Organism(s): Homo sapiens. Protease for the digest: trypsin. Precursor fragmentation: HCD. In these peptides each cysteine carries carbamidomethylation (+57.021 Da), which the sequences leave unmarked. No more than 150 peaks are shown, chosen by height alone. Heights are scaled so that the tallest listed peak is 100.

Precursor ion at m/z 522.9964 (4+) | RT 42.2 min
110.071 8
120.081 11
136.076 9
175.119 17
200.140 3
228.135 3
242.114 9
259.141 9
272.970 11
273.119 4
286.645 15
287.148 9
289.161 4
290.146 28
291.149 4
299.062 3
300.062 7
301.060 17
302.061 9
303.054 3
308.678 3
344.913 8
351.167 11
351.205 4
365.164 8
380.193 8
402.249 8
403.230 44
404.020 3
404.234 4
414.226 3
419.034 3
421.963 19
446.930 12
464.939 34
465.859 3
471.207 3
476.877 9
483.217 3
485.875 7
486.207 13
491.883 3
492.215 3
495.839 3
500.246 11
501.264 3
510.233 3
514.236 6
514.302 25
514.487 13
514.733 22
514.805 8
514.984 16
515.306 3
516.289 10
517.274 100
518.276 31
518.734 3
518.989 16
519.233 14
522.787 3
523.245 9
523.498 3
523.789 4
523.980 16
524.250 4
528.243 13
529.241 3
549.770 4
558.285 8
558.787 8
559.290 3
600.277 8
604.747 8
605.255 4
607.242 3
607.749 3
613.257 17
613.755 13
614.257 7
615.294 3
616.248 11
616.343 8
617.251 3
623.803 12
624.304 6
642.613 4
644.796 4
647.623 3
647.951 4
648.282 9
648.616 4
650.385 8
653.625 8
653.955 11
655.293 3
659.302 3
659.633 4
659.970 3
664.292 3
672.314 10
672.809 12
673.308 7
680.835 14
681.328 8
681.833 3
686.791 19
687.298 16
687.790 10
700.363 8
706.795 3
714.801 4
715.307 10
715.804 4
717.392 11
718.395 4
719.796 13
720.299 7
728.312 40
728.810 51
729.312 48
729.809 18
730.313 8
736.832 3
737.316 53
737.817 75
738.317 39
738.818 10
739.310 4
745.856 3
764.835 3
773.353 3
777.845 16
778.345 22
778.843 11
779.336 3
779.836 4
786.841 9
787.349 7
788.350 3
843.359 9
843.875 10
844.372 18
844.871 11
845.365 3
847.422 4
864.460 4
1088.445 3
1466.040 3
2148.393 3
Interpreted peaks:
- y1, 175.119
- y2, 290.146
- y3, 403.230
- y4, 517.274
- y4++, 259.141
- y5, 616.343
- y5++, 308.678
- y6, 717.392
- y7, 864.460
- y8++, 501.264
- y9++, 558.285
- y10++, 623.803
- y11++, 680.835
- y16+++, 659.302
- b3, 380.193
- b5, 600.277
- b6++, 365.164
- b7, 843.359
- b9, 1088.445
- b10++, 613.257
- b11++, 686.791
- b12++, 737.316
- b12+++, 491.883
- b13++, 786.841
- b14++, 843.875
- y2-NH3, 273.119
- y4-NH3, 500.246
- y6-NH3, 700.363
- y7-NH3, 847.422
- y9-NH3++, 549.770
- y10-NH3++, 615.294
- y11-NH3++, 672.314
- y12-NH3++, 736.832
- b10-NH3++, 604.747
- b12-H2O++, 728.312
- b12-NH3++, 728.810
- b13-H2O++, 777.845
- b13-NH3++, 778.345
- parent-NH3++++, 518.734
- int(NL-CO), 200.140
- int(NL), 228.135
- Imm-H, 110.071
- Imm-F, 120.081
- Imm-Y, 136.076
- y2 13C, 291.149
- y3 13C, 404.234
- b12+++ 13C, 492.215
- y4 13C, 518.276
- y9++ 13C, 558.787
- y9++ 13C2, 559.290
- b10++ 13C, 613.755
- b10++ 13C2, 614.257
- y10++ 13C, 624.304
- y16+++ 13C, 659.633
- y16+++ 13C2, 659.970
- b11++ 13C, 687.298
- y6 13C, 718.395
- b12-NH3++ 13C, 729.312
- b12-NH3++ 13C2, 729.809
- b12-NH3++ 13C3, 730.313
- b12++ 13C, 737.817
- b12++ 13C2, 738.317
- b12++ 13C3, 738.818
- b13-NH3++ 13C, 778.843
- b13++ 13C, 787.349
- b14++ 13C, 844.372
- b14++ 13C2, 844.871
Suggested sequence: IEHGYENMNHFTVNLN[Deamidated]R [98%]
Modified residues: deamidation on N16
Elemental formula: C90H133N27O29S
Monoisotopic mass: 2087.9483 Da
Precursor mass error: +3.9 ppm
Intensity explained: 61%
Backbone bonds with an ion: 14 of 16
Protein match: Tripartite motif-containing protein 55 (TRIM55, Q9BYV6)
Location: 300-316
Organism: Homo sapiens
Observed mass: 2087.956 Da
Residues the ladder does not order: E2-H3, G4-Y5